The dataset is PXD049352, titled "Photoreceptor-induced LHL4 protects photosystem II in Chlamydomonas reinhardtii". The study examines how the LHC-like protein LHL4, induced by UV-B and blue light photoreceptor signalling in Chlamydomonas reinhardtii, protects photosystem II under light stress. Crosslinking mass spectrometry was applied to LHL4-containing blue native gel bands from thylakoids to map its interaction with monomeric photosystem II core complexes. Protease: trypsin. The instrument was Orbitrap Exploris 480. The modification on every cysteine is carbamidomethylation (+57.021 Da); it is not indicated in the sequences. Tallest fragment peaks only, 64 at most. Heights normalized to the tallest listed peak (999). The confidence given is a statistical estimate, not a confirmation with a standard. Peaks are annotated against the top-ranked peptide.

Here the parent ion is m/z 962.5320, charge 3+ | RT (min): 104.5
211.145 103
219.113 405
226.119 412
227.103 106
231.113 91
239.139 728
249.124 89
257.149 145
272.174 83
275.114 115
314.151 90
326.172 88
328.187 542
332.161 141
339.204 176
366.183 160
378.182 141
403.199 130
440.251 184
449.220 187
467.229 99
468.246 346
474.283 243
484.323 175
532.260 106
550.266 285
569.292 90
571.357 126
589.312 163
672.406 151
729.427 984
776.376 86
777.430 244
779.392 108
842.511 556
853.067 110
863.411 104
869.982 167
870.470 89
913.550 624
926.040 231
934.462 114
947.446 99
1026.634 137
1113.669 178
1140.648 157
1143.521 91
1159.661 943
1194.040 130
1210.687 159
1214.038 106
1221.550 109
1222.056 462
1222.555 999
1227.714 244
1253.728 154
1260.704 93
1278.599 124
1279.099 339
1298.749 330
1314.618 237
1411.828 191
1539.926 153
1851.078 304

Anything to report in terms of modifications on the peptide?
The answer is no.

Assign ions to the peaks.
484.323  y(4)
571.357  y(5) +S
672.406  y(6) +T
729.427  y(7) +G
842.511  y(8) +L
913.550  y(9) +A
1026.634  y(10) +L
1113.669  y(11) +S
1227.714  y(12) +N
1298.749  y(13) +A
1411.828  y(14) +L
1539.926  y(15) +K
1851.078  y(18) +PVD
926.040  y(18)++
1159.661  y(22)++
1260.704  y(24)++ +TT
219.113  b(2) +AF
366.183  b(3) +F
467.229  b(4) +T
1210.687  y(12)-NH3
449.220  b(4)-H2O
550.266  b(5)-H2O
211.145  int. PI
226.119  int. PQ
227.103  int. EP
231.113  int. FT-H2O
249.124  int. FT
326.172  int. EPV
339.204  int. PQL
440.251  int. TPQL
468.246  int. PQLE

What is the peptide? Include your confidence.
AFFTTPQLEPVDKLANSLALGTSPIVR
Estimated confidence: 0.99
Could also be: none in contention

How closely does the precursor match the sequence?
The calculated value is m/z 962.5306, and the resulting error is +1.5 ppm.

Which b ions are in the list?
b2, b3 and b4.

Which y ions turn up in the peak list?
y4, y5, y6, y7, y8, y9, y10, y11, y12, y13, y14, y15, y18, y22 and y24.